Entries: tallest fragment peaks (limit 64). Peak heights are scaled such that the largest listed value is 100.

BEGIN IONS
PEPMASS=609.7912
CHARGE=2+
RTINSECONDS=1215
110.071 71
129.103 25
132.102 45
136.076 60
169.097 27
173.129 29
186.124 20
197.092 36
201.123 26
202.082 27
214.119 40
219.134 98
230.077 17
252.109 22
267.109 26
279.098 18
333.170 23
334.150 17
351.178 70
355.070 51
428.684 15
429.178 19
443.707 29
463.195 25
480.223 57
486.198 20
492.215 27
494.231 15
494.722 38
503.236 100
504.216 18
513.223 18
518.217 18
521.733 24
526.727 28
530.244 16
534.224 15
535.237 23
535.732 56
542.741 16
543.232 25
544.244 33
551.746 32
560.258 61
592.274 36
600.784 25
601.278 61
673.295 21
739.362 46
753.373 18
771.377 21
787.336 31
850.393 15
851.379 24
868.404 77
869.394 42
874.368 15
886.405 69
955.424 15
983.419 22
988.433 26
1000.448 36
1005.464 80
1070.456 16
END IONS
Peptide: VNHEKYDNSL (prob. 99%)
Modified residues: none | Calculated monoisotopic mass: 1217.5677 Da | Precursor mass error: +0.1 ppm | Share of listed intensity explained: 75% | Protein: Glyceraldehyde-3-phosphate dehydrogenase (GAPDH, P04406) | Residues: 135-144 | Taxon: Homo sapiens | Measured neutral mass: 1217.568 Da
Annotated peaks: 110.071 imm(H), 132.102 y1, 136.076 imm(Y), 186.124 a2, 197.092 b2-NH3, 201.123 y2-H2O, 202.082 NS internal, 214.119 b2, 219.134 y2, 230.077 DN internal, 252.109 NH internal, 267.109 HE internal, 279.098 YD internal, 334.150 b3-NH3, 351.178 b3, 443.707 b7²⁺, 463.195 b4-NH3, 480.223 b4, 492.215 b8-NH3²⁺, 494.231 y8-H2O²⁺, 494.722 y8-NH3²⁺, 503.236 y8²⁺, 535.237 b9-H2O²⁺, 535.732 b9-NH3²⁺, 544.244 b9²⁺, 551.746 y9-NH3²⁺, 560.258 y9²⁺, 600.784 parent-H2O²⁺, 601.278 parent-NH3²⁺, 739.362 y6, 753.373 b6-H2O, 771.377 b6, 850.393 y7-H2O, 851.379 y7-NH3, 868.404 y7, 886.405 b7, 983.419 b8-NH3, 988.433 y8-NH3, 1000.448 b8, 1005.464 y8, 1070.456 b9-NH3

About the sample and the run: Organisms in this study: Escherichia coli and Homo sapiens. Sample conditions: strain: A549; material: cells. Note that the peptides were measured with no protease digestion. These are HCD spectra acquired on Orbitrap Exploris 480.